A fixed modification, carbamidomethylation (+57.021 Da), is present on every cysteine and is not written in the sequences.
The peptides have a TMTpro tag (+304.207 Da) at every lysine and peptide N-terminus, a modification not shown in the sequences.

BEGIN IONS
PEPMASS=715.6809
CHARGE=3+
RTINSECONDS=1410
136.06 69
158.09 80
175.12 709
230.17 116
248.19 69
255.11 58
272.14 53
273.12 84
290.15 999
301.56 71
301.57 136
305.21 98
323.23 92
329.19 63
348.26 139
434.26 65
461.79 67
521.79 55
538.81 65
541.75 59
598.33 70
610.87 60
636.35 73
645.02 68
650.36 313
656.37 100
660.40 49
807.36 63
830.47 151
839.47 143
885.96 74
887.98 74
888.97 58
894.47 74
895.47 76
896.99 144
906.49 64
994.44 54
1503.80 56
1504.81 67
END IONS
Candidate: EKRES[+79.9663]VVS[+79.9663]GDDR, probability 90%
PTMs: phosphorylation on S5 and phosphorylation on S8 | Elemental formula: C70[13C]14H145N21[15N]4O35P2 | Error: +2.2 ppm | Bond coverage: 3 of 11 | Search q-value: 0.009 | Taxon: Mus musculus | Observed mass: 2144.021 Da
Peak annotations:
* 175.12 = y1
* 290.15 = y2
* 434.26 = b1
* 158.09 = y1-NH3
* 272.14 = y2-H2O
* 273.12 = y2-NH3
* 610.87 = b5-H3PO4++
* 660.40 = b6-H3PO4++
* 305.21 = whole tag

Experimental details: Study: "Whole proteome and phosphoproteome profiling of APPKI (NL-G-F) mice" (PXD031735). The sample was taken from Mus musculus. Recorded for this sample: material: brain. Peptides were generated by digestion with trypsin. Acquisition details: instrument Q Exactive HF, fragmentation HCD.